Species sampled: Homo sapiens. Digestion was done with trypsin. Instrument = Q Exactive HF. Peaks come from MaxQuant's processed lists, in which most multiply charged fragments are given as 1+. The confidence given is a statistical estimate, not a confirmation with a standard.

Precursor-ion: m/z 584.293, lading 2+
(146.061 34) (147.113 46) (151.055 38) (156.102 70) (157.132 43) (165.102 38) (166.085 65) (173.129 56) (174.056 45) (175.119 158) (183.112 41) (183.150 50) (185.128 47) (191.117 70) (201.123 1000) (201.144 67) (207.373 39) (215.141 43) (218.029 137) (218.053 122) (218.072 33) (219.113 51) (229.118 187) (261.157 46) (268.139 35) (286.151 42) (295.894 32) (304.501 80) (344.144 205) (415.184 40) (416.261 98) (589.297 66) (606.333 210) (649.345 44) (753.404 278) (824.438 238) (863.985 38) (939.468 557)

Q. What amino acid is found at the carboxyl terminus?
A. R (arginine).

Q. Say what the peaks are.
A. 175.119 = y1+ | 416.261 = y3+ | 606.333 = y4+ | 753.404 = y5+ | 824.438 = y6+ | 939.468 = y7+ | 229.118 = b2+ | 344.144 = b3+ | 415.184 = b4+ | 286.151 = y2-NH3+ | 201.123 = a2+ | 191.117 = int AF-CO | 219.113 = int AF

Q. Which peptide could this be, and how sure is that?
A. DIDAFW(kyn)LQR
Match confidence: probable

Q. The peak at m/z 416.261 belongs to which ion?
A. The annotation at m/z 416.261 is y3+, which stands for the last 3 residues (LQR), charge 1+.

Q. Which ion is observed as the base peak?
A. m/z 201.123, ion a2+, the first 2 residues (DI), charge 1+, minus CO.

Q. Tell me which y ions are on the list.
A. y1, y3, y4, y5, y6 and y7.